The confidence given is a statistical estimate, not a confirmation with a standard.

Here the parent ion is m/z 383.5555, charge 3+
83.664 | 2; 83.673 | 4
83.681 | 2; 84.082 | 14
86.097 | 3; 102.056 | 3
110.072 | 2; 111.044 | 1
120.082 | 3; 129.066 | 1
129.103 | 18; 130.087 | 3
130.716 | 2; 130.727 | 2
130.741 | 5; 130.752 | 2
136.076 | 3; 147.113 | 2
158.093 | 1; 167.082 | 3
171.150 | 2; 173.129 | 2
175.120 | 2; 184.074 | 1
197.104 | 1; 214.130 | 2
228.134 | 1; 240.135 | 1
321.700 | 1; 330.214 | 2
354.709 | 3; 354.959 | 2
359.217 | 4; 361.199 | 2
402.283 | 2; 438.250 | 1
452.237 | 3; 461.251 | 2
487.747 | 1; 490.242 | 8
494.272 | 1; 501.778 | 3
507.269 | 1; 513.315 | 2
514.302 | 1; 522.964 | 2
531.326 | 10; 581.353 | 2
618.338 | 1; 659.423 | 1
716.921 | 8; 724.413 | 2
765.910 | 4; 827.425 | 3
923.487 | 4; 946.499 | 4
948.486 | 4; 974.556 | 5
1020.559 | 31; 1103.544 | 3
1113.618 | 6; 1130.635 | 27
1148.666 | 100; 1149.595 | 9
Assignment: GRFEKERVK - strong
Mods: none
Elemental formula: C50H85N17O14
Calculated monoisotopic mass: 1147.6462 Da
Explained intensity: 23%
Bonds covered: 6 of 8
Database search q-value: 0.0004
Protein match: Sorting nexin-2 (SNX2, O60749)
Organism: Homo sapiens
Neutral mass: 1147.645 Da
Order not shown by the fragments: G1-R2, R7-V8
What each peak is: 84.082: immonium K-NH3, 102.056: immonium E, 120.082: immonium F, 129.103: y1-H2O, 130.087: y1-NH3, 147.113: y1, 197.104: b2-NH3, 214.130: b2, 321.700: y5-NH3(2+), 330.214: y5(2+), 361.199: b3, 402.283: y3, 490.242: b4, 501.778: b8(2+), 513.315: y4-H2O, 514.302: y4-NH3, 531.326: y4, 618.338: b5, 659.423: y5

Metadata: In terms of species, the sample is from Homo sapiens. The study sought tumor-specific antigens for an anti-leukemia vaccine by deep profiling of MHC class I-presented peptides from primary acute myeloid leukemia samples of 19 patients. Immunopeptidomes were searched against personalized canonical proteomes derived from each patient's RNA sequencing. One patient sample was expanded as a xenograft tumor in immunodeficient mice. The sample: material: xenograft tumor from NSG mouse; clinical group: acute myeloid leukemia; extract: MHC class I peptides. The samples were not digested with a protease. Note that the instrument was Q Exactive HF.